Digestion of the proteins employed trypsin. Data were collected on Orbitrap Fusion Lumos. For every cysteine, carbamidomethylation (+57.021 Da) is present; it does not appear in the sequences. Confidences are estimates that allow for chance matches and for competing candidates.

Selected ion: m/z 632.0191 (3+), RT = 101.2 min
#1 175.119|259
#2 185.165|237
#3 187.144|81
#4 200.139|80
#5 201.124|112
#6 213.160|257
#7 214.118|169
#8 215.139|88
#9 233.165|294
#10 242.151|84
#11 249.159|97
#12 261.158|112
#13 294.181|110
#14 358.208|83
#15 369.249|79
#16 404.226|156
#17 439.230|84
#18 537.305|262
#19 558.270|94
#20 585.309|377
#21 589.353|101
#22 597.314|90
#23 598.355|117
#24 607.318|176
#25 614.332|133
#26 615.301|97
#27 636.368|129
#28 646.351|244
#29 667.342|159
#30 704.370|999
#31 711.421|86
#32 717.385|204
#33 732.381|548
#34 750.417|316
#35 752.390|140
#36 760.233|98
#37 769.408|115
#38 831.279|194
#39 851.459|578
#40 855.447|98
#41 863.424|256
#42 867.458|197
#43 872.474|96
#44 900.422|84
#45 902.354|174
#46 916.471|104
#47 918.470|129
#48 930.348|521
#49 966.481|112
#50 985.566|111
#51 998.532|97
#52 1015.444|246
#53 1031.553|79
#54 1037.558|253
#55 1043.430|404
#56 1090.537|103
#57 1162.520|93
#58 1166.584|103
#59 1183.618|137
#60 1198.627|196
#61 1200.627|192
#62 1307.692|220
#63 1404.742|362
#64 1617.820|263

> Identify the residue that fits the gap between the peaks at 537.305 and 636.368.
Observed difference: 99.063. Matching residue: valine (V). Residue mass: 99.068.

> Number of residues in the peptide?
Length: 19 residues.

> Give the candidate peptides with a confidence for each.
VLITGGGIANFTNVAATFK - 0.99

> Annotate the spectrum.
ion	m/z
a2	185.165
b2	213.160
y2	294.181
y5	537.305
b7	598.355
y6	636.368
y7	750.417
y8	851.459
y9	998.532
y11-NH3	1166.584
y11	1183.618